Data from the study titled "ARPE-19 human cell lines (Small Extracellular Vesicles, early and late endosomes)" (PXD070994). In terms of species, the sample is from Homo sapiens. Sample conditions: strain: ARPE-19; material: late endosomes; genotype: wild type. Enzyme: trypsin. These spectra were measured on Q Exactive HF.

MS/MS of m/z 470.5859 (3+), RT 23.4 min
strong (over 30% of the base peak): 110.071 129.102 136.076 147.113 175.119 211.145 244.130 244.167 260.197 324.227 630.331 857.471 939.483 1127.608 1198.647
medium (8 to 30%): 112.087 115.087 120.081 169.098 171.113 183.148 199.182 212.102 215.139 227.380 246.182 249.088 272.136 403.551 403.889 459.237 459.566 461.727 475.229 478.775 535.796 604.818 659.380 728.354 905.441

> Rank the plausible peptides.
NPAGNVARPMVQR, almost certain

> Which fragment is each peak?
y1 +R (175.12), y7 (857.47), y8^2 +V (478.78), y9^2 +N (535.80), y10 +G (1127.61), y11 +A (1198.65), b2 +NP (212.10), Imm-R-NH3 (112.09)